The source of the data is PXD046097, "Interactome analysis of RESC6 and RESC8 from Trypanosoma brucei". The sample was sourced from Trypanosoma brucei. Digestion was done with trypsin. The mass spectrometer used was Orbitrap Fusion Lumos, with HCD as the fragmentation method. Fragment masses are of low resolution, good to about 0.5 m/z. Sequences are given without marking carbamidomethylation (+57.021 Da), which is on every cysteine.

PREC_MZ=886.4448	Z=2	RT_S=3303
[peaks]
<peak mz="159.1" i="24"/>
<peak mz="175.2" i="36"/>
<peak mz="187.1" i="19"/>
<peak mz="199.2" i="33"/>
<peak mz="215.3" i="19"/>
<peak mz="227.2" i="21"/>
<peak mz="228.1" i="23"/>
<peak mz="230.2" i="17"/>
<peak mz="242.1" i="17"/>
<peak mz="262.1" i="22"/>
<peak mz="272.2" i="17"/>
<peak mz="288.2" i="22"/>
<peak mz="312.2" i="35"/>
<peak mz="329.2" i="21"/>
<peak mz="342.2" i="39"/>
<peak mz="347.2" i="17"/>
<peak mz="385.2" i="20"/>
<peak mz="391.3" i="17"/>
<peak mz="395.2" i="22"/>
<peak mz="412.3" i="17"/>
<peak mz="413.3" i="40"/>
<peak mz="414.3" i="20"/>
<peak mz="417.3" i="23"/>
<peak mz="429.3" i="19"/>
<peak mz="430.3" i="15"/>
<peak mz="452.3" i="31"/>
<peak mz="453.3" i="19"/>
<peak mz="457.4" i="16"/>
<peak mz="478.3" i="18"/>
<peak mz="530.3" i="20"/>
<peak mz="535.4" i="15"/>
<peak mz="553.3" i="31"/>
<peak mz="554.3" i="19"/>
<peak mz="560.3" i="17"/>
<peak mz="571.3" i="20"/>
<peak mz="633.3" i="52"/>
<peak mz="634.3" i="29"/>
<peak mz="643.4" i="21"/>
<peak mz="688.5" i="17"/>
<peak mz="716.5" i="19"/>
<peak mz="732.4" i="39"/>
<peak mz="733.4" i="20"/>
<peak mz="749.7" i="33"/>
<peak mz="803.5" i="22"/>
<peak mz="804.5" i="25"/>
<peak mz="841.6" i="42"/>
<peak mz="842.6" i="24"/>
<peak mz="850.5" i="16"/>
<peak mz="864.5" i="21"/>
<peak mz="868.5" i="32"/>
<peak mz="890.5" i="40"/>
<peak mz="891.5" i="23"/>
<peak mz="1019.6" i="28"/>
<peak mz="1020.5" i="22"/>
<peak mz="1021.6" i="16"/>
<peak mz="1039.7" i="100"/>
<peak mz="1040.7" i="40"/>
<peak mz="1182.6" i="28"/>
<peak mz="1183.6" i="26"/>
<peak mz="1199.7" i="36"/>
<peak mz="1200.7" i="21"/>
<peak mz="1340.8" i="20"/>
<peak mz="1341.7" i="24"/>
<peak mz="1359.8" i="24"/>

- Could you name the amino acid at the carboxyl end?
  That is arginine (R).

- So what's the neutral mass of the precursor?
  1770.875 Da, i.e. (m/z − 1.00728) × 2.

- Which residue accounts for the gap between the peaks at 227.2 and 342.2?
  The spacing comes out at 115.0. That corresponds to aspartate (D), residue mass 115.0.

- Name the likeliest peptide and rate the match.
  LLDACCPTPLVDEIR
Match confidence: 0.99
Not ruled out: n/a

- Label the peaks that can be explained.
  - 175.2: y1
- 199.2: a2
- 227.2: b2
- 288.2: y2
- 342.2: b3
- 385.2: a4
- 395.2: b4-H2O
- 413.3: b4
- 417.3: y3
- 733.4: b6
- 841.6: y7
- 842.6: y7 isotope
- 1039.7: y9
- 1040.7: y9 isotope
- 1182.6: y10-NH3
- 1183.6: y10-NH3 isotope
- 1199.7: y10
- 1200.7: y10 isotope
- 1341.7: y11-H2O
- 1359.8: y11